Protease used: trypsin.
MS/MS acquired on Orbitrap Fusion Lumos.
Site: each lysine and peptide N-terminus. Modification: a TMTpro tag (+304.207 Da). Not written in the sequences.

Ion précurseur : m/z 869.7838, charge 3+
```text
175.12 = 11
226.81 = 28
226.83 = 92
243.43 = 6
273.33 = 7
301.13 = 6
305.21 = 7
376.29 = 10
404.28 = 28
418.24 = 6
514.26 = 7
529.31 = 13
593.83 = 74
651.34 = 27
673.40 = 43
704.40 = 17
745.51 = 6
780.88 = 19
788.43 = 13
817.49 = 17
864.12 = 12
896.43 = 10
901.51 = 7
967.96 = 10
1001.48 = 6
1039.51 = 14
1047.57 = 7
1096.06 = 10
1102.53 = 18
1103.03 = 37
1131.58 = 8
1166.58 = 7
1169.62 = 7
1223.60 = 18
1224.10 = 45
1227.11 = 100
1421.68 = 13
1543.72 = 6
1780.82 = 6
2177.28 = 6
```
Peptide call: VWNITEGSDDERIDAAIAATR
Posterior probability: 99%
Other contenders: none
Theoretical neutral mass: 2606.3261 Da | Precursor error: +1.3 ppm | Bonds covered: 13 of 20 | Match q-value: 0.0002 | Observed mass: 2606.330 Da
Peak assignments: y11++ = 593.83 | y7 = 673.40 | y20++ M+1 = 1103.03 | b1 = 404.28 | y12++ = 651.34 | y15++ = 780.88 | y20++ = 1102.53 | b3 = 704.40 | b4 = 817.49 | y10++ = 529.31 | y8 = 788.43 | b10 = 1421.68 | y1 = 175.12 | a1 = 376.29 | b14++ = 967.96 | whole tag = 305.21 | y11-NH3 = 1169.62 | internal DERI = 514.26 | y9 = 901.51 | b6 = 1047.57 | b19++ = 1166.58 | y4 = 418.24 | y15-NH3 = 1543.72 | internal WN = 301.13